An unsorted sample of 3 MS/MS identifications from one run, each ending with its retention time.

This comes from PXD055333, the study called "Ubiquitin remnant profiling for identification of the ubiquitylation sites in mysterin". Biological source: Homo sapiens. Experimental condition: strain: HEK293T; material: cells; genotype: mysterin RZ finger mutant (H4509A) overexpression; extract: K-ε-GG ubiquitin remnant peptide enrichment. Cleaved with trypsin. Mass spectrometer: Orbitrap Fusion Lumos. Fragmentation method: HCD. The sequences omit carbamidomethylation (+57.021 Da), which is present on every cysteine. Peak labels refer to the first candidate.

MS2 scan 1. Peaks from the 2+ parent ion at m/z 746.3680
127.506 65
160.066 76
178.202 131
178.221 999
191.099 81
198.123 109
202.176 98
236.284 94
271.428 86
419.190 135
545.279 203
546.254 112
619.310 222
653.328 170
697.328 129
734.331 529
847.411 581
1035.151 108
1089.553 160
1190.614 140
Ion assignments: 419.190: y3; 545.279: y8^2+; 546.254: internal SDTK[GG]; 619.310: y5; 653.328: y10^2+; 734.331: y6; 847.411: y7; 1089.553: y8; 1190.614: y9
Ranked matches: {"VSDTK[GG]IDSIEDR": "99%"}
Elution time: 47.3 minutes

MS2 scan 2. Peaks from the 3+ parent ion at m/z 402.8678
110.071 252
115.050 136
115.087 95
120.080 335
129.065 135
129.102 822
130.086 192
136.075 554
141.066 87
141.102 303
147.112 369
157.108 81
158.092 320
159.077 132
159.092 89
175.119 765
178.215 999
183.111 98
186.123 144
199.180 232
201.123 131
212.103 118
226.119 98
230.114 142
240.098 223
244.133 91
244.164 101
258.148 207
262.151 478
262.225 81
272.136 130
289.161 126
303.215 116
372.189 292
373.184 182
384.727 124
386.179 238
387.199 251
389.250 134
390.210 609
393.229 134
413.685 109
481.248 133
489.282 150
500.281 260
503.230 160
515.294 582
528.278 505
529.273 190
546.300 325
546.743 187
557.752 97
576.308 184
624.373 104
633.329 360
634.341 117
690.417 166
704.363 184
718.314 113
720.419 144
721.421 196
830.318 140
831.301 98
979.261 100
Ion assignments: 157.108: y1-H2O; 158.092: y1-NH3; 175.119: y1; 372.189: b2; 373.184: y3-NH3; 390.210: y3; 489.282: y4; 503.230: b3; 529.273: y5-NH3; 546.300: y5; 633.329: y6; 704.363: y7; 718.314: b6
Ranked matches: {"K[GG]EMASGVNTR": "95%"}
Elution time: 32.1 minutes

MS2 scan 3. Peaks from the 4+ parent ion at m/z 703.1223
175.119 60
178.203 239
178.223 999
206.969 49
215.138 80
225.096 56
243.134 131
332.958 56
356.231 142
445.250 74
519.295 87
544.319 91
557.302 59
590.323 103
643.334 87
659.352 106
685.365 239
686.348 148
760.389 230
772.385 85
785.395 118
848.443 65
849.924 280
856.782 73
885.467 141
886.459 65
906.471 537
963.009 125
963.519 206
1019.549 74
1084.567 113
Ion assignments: 175.119: y1; 215.138: a2; 243.134: b2; 445.250: y4; 544.319: y5; 643.334: b5; 659.352: y6; 685.365: b11^2+; 760.389: y7; 772.385: b6; 785.395: y14^2+; 849.924: y15^2+; 885.467: b7; 906.471: y16^2+; 963.009: y17^2+; 1019.549: y18^2+
Ranked matches: {"LETGK[GG]EIIIEERPGQELTDVNGVR": "99%"}
Elution time: 68.6 minutes